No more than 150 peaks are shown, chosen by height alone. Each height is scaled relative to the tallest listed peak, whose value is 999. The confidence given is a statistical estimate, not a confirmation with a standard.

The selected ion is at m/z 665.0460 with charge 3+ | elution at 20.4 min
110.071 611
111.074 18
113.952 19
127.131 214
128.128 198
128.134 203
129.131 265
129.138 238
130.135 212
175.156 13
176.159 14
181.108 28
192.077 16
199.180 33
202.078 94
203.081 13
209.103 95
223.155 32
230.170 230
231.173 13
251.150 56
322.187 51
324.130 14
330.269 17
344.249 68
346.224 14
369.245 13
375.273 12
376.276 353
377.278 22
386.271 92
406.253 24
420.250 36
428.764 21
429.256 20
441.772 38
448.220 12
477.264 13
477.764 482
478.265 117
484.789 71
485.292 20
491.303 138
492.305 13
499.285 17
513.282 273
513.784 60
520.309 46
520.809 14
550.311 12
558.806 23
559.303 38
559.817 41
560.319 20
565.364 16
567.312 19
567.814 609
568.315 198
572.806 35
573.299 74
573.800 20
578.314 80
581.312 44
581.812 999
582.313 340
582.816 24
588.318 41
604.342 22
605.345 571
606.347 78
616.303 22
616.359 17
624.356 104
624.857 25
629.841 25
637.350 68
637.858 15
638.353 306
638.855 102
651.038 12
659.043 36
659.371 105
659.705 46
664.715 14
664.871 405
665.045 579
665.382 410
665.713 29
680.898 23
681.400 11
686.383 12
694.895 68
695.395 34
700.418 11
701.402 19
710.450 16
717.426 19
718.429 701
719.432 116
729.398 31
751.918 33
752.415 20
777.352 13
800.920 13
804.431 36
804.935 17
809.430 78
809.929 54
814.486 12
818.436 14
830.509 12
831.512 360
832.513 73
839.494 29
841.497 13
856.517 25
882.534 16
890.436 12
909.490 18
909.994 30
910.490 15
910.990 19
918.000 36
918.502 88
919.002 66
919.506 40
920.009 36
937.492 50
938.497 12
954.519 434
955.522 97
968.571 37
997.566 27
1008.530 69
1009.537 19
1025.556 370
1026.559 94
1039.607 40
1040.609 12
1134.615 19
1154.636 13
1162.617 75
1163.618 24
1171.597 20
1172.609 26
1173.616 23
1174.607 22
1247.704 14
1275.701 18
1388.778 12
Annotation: 376.276: y1 +K(tmt) | 491.303: y2 +D | 605.345: y3 +N | 718.429: y4 +I | 831.512: y5 +L | 968.571: y6 +H | 484.789: y6++ | 1039.607: y7 +A | 520.309: y7++ | 1154.636: y8 +D | 804.431: y12++ | 386.271: b1 +(tmt)-R | 710.450: b4 +PVQ | 839.494: b5 +E | 420.250: b5++ | 954.519: b6 +D | 477.764: b6++ | 1025.556: b7 +A | 513.282: b7++ | 1162.617: b8 +H | 581.812: b8++ | 1275.701: b9 +L | 638.353: b9++ | 1388.778: b10 +I | 694.895: b10++ | 751.918: b11++ +N | 809.430: b12++ +D | 588.318: y3-NH3 | 700.418: y4-H2O | 701.402: y4-NH3 | 814.486: y5-NH3 | 565.364: b3-NH3 | 937.492: b6-NH3 | 1008.530: b7-NH3 | 572.806: b8-H2O++ | 573.299: b8-NH3++ | 629.841: b9-NH3++ | 686.383: b10-NH3++ | 800.920: b12-NH3++ | 997.566: a7 | 1134.615: a8 | 1247.704: a9 | 659.043: parent-H2O+++ | 659.371: parent-NH3+++ | 665.045: parent+++ | 181.108: int. AH-CO | 209.103: int. AH | 223.155: int. HL-CO | 251.150: int. HL | 322.187: int. AHL | 324.130: int. DAH | 110.071: Imm-H | 230.170: whole tag | 127.131: tag reporter | 128.128: tag reporter | 128.134: tag reporter | 129.131: tag reporter | 129.138: tag reporter | 130.135: tag reporter | 111.074: Imm-H 13C | 231.173: whole tag 13C | 377.278: y1 13C | 478.265: b6++ 13C | 485.292: y6++ 13C | 492.305: y2 13C | 513.784: b7++ 13C | 520.809: y7++ 13C | 573.800: b8-NH3++ 13C | 582.313: b8++ 13C | 582.816: b8++ 13C2 | 606.347: y3 13C | 638.855: b9++ 13C | 659.705: parent-NH3+++ 13C | 665.382: parent+++ 13C | 665.713: parent+++ 13C2 | 695.395: b10++ 13C | 719.432: y4 13C | 752.415: b11++ 13C | 804.935: y12++ 13C | 809.929: b12++ 13C | 832.513: y5 13C | 938.497: b6-NH3 13C | 955.522: b6 13C | 1009.537: b7-NH3 13C | 1026.559: b7 13C | 1040.609: y7 13C | 1163.618: b8 13C
Match: (tmt)-RPVQEDAHLINDK(tmt)
Confidence: 0.99
Mods: a TMT 6/10/11-plex tag on the N-terminus and a TMT 6/10/11-plex tag on K13
Formula: C81[13C]8H147N23[15N]2O26
Calculated mass: 1992.1158 Da
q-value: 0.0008
Protein match: Translation initiation factor IF-3 (infC, A0A1Z3W0L9)
Residues: 13-25

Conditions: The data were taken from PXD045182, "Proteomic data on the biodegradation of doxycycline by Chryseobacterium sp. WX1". Sample: Chryseobacterium sp. P567. Sample conditions: strain: WX1; material: cells; time: 24 h; medium: doxycycline degradation medium. The protease here was trypsin. Fragment spectra were generated by HCD and measured on Orbitrap Exploris 480.